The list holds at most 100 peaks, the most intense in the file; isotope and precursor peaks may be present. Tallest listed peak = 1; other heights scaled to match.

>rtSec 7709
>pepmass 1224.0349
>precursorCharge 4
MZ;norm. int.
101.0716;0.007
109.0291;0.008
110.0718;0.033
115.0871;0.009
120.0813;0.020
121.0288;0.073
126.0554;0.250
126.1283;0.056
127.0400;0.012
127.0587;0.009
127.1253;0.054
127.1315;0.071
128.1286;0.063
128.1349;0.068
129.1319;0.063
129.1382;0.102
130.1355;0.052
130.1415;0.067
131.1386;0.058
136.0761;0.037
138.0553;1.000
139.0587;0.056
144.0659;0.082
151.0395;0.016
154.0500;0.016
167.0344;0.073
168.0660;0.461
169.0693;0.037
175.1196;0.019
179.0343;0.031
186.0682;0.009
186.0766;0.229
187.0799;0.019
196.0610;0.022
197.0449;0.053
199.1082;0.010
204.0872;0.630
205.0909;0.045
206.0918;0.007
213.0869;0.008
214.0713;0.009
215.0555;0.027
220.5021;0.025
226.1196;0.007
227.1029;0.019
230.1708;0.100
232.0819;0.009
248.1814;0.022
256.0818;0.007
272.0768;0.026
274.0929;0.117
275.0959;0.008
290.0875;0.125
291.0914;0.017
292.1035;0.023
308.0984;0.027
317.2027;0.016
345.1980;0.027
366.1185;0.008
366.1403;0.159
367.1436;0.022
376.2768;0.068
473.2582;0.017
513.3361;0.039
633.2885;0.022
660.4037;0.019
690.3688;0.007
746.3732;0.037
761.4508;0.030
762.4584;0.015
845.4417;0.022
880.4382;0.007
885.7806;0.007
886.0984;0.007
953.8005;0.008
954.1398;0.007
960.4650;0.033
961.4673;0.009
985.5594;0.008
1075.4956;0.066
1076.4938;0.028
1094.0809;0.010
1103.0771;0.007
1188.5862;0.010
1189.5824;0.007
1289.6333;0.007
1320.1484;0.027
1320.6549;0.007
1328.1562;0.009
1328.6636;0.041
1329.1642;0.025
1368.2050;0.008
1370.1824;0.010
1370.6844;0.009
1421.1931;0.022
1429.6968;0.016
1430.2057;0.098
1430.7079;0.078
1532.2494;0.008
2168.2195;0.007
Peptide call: unknown
Measured neutral mass: 4892.110 Da

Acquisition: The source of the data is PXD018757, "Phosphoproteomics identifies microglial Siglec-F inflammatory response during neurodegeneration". Species sampled: Mus musculus. Sample details: method: TMT labelled, phosphopeptide enrichment, LC-MS/MS. The protease here was trypsin. Precursors were fragmented using HCD.